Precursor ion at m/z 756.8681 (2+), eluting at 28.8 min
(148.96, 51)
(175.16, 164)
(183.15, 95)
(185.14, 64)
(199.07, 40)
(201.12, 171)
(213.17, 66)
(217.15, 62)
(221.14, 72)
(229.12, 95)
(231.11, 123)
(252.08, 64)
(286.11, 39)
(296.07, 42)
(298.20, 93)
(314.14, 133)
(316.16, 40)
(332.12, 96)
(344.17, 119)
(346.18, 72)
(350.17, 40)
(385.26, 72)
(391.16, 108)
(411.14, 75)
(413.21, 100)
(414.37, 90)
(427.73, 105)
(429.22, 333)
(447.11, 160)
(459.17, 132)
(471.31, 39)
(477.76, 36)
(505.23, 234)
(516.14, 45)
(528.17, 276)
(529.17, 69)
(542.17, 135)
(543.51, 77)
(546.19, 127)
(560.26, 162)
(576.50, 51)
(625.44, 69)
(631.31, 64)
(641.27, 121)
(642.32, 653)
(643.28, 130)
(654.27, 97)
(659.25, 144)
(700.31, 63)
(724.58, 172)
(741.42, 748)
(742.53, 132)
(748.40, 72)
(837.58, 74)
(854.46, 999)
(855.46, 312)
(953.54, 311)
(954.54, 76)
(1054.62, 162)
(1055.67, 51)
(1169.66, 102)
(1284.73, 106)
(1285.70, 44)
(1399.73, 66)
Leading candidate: IDDDTVIVHNSER
Estimated confidence: 99%
PTMs: none | Theoretical neutral mass: 1511.7216 Da | Mass error: +0.0 ppm | Explained intensity: 67% | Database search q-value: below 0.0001 | Residues whose order the peaks leave open: S11-E12
Labelled peaks:
(148.96, 51) ?
(175.16, 164) y1
(183.15, 95) ?
(185.14, 64) ?
(199.07, 40) ?
(201.12, 171) a2
(213.17, 66) ?
(217.15, 62) ?
(221.14, 72) ?
(229.12, 95) b2
(231.11, 123) ?
(252.08, 64) ?
(286.11, 39) y2-H2O
(296.07, 42) ?
(298.20, 93) ?
(314.14, 133) ?
(316.16, 40) a3
(332.12, 96) ?
(344.17, 119) b3
(346.18, 72) ?
(350.17, 40) ?
(385.26, 72) ?
(391.16, 108) y3
(411.14, 75) ?
(413.21, 100) ?
(414.37, 90) ?
(427.73, 105) y7²⁺
(429.22, 333) ?
(447.11, 160) ?
(459.17, 132) b4
(471.31, 39) ?
(477.76, 36) ?
(505.23, 234) y4
(516.14, 45) ?
(528.17, 276) ?
(529.17, 69) ?
(542.17, 135) b5-H2O
(543.51, 77) ?
(546.19, 127) ?
(560.26, 162) b5
(576.50, 51) y10-H2O²⁺
(625.44, 69) y5-NH3
(631.31, 64) a6
(641.27, 121) b6-H2O
(642.32, 653) y5
(643.28, 130) y5 13C
(654.27, 97) ?
(659.25, 144) b6
(700.31, 63) y12²⁺
(724.58, 172) ?
(741.42, 748) y6
(742.53, 132) y6 13C
(748.40, 72) ?
(837.58, 74) y7-NH3
(854.46, 999) y7
(855.46, 312) y7 13C
(953.54, 311) y8
(954.54, 76) y8 13C
(1054.62, 162) y9
(1055.67, 51) y9 13C
(1169.66, 102) y10
(1284.73, 106) y11
(1285.70, 44) y11 13C
(1399.73, 66) y12

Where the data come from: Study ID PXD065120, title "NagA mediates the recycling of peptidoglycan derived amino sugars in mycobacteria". Taxonomy: Mycolicibacterium smegmatis. The sample: material: whole cells; medium: Middlebrook 7H9; time: mid-exponential phase (OD600 0.8); genotype: nagA deletion mutant. Digestion enzyme: trypsin. Spectrometer: Orbitrap Fusion. The fragment scans are low resolution (about ±0.5 m/z).